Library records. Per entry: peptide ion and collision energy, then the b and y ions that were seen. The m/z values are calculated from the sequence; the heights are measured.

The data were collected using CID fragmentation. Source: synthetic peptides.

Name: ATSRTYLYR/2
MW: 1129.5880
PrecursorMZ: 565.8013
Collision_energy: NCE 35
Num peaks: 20
173.092 4 b(2)
175.119 39 y(1)
259.140 1 b(5)^2
307.668 1 y(4)^2
338.182 27 y(2)
340.672 1 b(6)^2
397.214 1 b(7)^2
416.225 27 b(4)
436.243 7 y(6)^2
451.266 26 y(3)
478.745 2 b(8)^2
479.759 22 y(7)^2
517.273 17 b(5)
530.283 20 y(8)^2
614.330 38 y(4)
680.336 23 b(6)
715.377 79 y(5)
793.420 88 b(7)
956.484 100 b(8)
958.510 2 y(7)

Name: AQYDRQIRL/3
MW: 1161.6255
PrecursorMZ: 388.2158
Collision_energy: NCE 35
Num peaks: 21
132.102 1 y(1)
200.103 10 b(2)
201.147 1 y(3)^2
265.176 1 y(4)^2
288.203 1 y(2)
317.651 1 b(5)^2
343.227 2 y(5)^2
363.166 1 b(3)
381.680 1 b(6)^2
400.741 6 y(6)^2
401.287 6 y(3)
438.222 1 b(7)^2
478.193 1 b(4)
482.272 100 y(7)^2
516.273 1 b(8)^2
529.346 1 y(4)
546.301 7 y(8)^2
634.294 1 b(5)
685.447 1 y(5)
762.353 1 b(6)
963.537 1 y(7)

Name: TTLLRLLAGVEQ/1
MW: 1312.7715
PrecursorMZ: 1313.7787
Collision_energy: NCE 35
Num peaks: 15
429.271 1 b(4)
503.246 1 y(5)
585.372 5 b(5)
616.330 1 y(6)
698.456 3 b(6)
729.414 1 y(7)
811.540 4 b(7)
882.577 6 b(8)
885.515 2 y(8)
939.599 4 b(9)
998.599 4 y(9)
1038.667 9 b(10)
1111.683 4 y(10)
1167.710 100 b(11)
1212.731 3 y(11)

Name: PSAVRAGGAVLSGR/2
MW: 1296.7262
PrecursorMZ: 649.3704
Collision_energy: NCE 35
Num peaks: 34
185.092 1 b(2)
232.140 4 y(2)
256.129 9 b(3)
319.172 8 y(3)
320.182 2 b(7)^2
330.195 1 y(7)^2
355.198 10 b(4)
358.706 1 y(8)^2
384.212 7 b(9)^2
394.225 3 y(9)^2
432.257 19 y(4)
433.746 10 b(10)^2
472.275 7 y(10)^2
490.288 5 b(11)^2
511.299 24 b(5)
521.809 6 y(11)^2
531.325 12 y(5)
533.804 3 b(12)^2
557.328 14 y(12)^2
562.315 8 b(13)^2
582.336 7 b(6)
600.844 16 y(13)^2
602.362 13 y(6)
659.383 11 y(7)
696.379 14 b(8)
716.405 53 y(8)
767.416 19 b(9)
787.442 100 y(9)
866.484 41 b(10)
943.543 2 y(10)
979.568 38 b(11)
1066.600 12 b(12)
1123.622 30 b(13)
1200.681 1 y(13)

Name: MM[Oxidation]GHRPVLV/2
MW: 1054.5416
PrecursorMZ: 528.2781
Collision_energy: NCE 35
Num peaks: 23
231.170 5 y(2)
237.085 1 b(4)^2
279.083 5 b(2)
292.200 1 y(5)^2
315.136 1 b(5)^2
330.239 1 y(3)
336.105 2 b(3)
360.729 2 y(6)^2
363.662 1 b(6)^2
389.240 4 y(7)^2
413.197 32 b(7)^2
427.292 15 y(4)
462.758 15 y(8)^2
469.739 100 b(8)^2
473.164 7 b(4)
583.393 12 y(5)
629.265 22 b(5)
720.452 5 y(6)
726.317 1 b(6)
777.473 32 y(7)
825.386 7 b(7)
924.508 2 y(8)
938.470 2 b(8)

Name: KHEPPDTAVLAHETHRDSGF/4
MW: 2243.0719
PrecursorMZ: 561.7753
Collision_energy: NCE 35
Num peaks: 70
164.757 1 b(4)^3
166.086 1 y(1)
197.108 1 b(5)^3
198.106 1 b(3)^2
223.108 1 y(2)
235.450 1 b(6)^3
240.114 1 y(6)^3
246.632 1 b(4)^2
266.161 3 b(2)
269.133 1 b(7)^3
291.138 1 y(5)^2
295.158 4 b(5)^2
310.140 4 y(3)
325.835 1 b(9)^3
352.672 14 b(6)^2
362.497 1 y(9)^3
363.529 1 b(10)^3
386.176 3 y(10)^3
387.208 1 b(11)^3
395.204 11 b(3)
403.196 10 b(7)^2
410.191 12 y(7)^2
423.871 10 y(11)^3
425.167 6 y(4)
432.895 3 b(12)^3
438.714 33 b(8)^2
456.893 20 y(12)^3
474.712 7 y(8)^2
480.572 12 y(13)^3
488.248 29 b(9)^2
492.257 3 b(4)
514.255 17 y(14)^3
543.242 20 y(9)^2
544.790 19 b(10)^2
555.278 1 b(15)^3
578.760 40 y(10)^2
580.309 12 b(11)^2
581.268 6 y(5)
589.309 1 b(5)
607.311 3 b(16)^3
635.302 96 y(11)^2
645.654 2 b(17)^3
648.838 6 b(12)^2
660.313 1 y(18)^3
674.664 1 b(18)^3
684.836 100 y(12)^2
693.672 4 b(19)^3
704.336 10 b(6)
713.360 8 b(13)^2
718.327 4 y(6)
720.355 46 y(13)^2
763.884 1 b(14)^2
770.879 32 y(14)^2
805.384 3 b(7)
819.374 13 y(7)
828.392 12 y(15)^2
832.413 1 b(15)^2
876.421 11 b(8)
910.464 1 b(16)^2
925.445 12 y(17)^2
948.417 4 y(8)
975.489 3 b(9)
989.966 1 y(18)^2
1011.493 1 b(18)^2
1058.496 1 y(19)^2
1085.476 1 y(9)
1088.573 1 b(10)
1156.513 1 y(10)
1159.611 1 b(11)
1269.597 1 y(11)

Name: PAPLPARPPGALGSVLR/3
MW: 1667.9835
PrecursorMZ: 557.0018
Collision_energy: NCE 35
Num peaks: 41
169.097 3 b(2)
175.119 1 y(1)
194.139 1 y(3)^2
237.655 1 y(4)^2
266.150 2 b(3)
266.166 2 y(5)^2
288.203 1 y(2)
322.708 1 y(6)^2
352.216 1 b(7)^2
358.227 1 y(7)^2
379.234 8 b(4)
387.271 1 y(3)
400.742 1 b(8)^2
435.264 1 y(9)^2
449.269 1 b(9)^2
474.303 1 y(4)
476.287 1 b(5)
477.780 1 b(10)^2
483.790 1 y(10)^2
513.298 1 b(11)^2
531.325 1 y(5)
561.841 1 y(11)^2
597.359 2 y(12)^2
644.409 1 y(6)
645.886 100 y(13)^2
691.401 1 b(15)^2
702.428 6 y(14)^2
703.425 5 b(7)
715.446 1 y(7)
747.943 1 b(16)^2
750.954 61 y(15)^2
772.468 1 y(8)
786.473 4 y(16)^2
800.478 1 b(8)
869.520 1 y(9)
897.531 1 b(9)
954.552 1 b(10)
966.573 1 y(10)
1025.589 1 b(11)
1193.711 1 y(12)
1282.727 1 b(14)

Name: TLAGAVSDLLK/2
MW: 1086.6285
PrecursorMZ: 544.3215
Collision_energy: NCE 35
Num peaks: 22
215.139 25 b(2)
260.197 1 y(2)
286.176 8 b(3)
343.198 2 b(4)
373.226 1 y(7)^2
373.281 1 y(3)
401.737 1 y(8)^2
414.235 8 b(5)
437.256 6 y(9)^2
488.308 6 y(4)
493.798 2 y(10)^2
513.303 9 b(6)
575.340 19 y(5)
600.335 2 b(7)
674.408 27 y(6)
715.362 1 b(8)
745.445 7 y(7)
802.467 30 y(8)
828.446 2 b(9)
873.504 100 y(9)
941.530 4 b(10)
986.588 1 y(10)

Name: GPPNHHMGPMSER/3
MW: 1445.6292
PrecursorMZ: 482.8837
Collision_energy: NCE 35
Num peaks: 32
155.081 3 b(2)
175.119 8 y(1)
196.100 1 y(3)^2
252.122 2 b(5)^2
252.134 2 b(3)
304.162 2 y(2)
310.147 7 y(5)^2
320.651 3 b(6)^2
338.658 3 y(6)^2
386.171 9 b(7)^2
391.194 4 y(3)
414.682 9 b(8)^2
463.208 16 b(9)^2
472.707 14 y(8)^2
503.236 2 b(5)
522.234 4 y(4)
528.729 6 b(10)^2
541.237 9 y(9)^2
572.245 5 b(11)^2
598.258 9 y(10)^2
619.287 9 y(5)
636.766 9 b(12)^2
640.295 6 b(6)
646.785 100 y(11)^2
676.308 13 y(6)
695.311 2 y(12)^2
771.336 1 b(7)
807.349 2 y(7)
828.357 1 b(8)
944.408 1 y(8)
1056.450 1 b(10)
1081.467 1 y(9)

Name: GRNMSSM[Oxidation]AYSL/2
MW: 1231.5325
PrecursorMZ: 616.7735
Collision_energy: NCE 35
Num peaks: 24
214.130 1 b(2)
219.134 29 y(2)
273.626 1 b(5)^2
317.142 1 b(6)^2
328.173 1 b(3)
382.197 9 y(3)
390.660 1 b(7)^2
426.179 3 b(8)^2
453.234 3 y(4)
459.213 7 b(4)
507.710 39 b(9)^2
546.245 10 b(5)
551.226 100 b(10)^2
588.263 4 y(10)^2
600.270 10 y(5)
633.277 4 b(6)
687.302 5 y(6)
774.334 4 y(7)
780.313 12 b(7)
851.350 24 b(8)
905.374 1 y(8)
1014.413 82 b(9)
1019.417 2 y(9)
1101.445 3 b(10)